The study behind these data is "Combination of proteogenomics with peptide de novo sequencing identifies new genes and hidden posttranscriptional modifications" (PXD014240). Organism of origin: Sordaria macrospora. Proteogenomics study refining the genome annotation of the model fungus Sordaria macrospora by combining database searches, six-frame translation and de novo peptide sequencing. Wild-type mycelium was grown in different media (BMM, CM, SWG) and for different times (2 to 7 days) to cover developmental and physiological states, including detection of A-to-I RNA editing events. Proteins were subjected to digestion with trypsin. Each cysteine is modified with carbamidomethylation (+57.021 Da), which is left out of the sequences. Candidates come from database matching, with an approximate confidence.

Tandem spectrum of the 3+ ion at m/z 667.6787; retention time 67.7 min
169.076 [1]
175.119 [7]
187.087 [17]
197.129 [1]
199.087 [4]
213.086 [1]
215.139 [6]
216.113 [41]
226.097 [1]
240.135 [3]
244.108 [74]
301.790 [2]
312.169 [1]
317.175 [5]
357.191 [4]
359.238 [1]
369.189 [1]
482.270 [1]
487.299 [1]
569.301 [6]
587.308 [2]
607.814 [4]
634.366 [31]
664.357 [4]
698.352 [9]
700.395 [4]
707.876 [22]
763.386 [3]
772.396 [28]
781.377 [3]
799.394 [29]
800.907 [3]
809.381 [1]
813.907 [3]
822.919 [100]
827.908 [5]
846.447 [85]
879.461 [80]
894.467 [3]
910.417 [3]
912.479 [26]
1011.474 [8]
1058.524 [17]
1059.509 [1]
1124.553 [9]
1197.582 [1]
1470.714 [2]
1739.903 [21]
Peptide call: GWLTESIRPDPDFQALR
Conf.: 99%
Elemental formula: C90H137N25O27
Monoisotopic mass: 2000.0116 Da
Mass error: +1.3 ppm
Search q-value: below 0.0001
Protein match: Nuclear pore complex protein (SMACR_08474, A0A8S8ZLP7)
Location: 825-841
Observed mass: 2000.014 Da
Stretches of unproven order: G1-W2, P9-D10, P11-D12, A15-L16
Explained peaks:
- y14++, 822.92
- y7, 846.45
- y15++, 879.46
- b2, 244.11
- a2, 216.11
- y5, 634.37
- y13++, 772.40
- y12++, 707.88
- y15-H2O, 1739.90
- y9, 1058.52
- y1, 175.12
- internal LT, 215.14
- b3, 357.19
- y10++, 607.81
- y11++, 664.36
- y13-H2O++, 763.39
- y14-H2O++, 813.91
- internal IRPD, 482.27
- y4, 487.30
- internal RPD, 369.19
- internal PD, 213.09
- y3, 359.24
- internal LT-H2O, 197.13
- b2-H2O, 226.10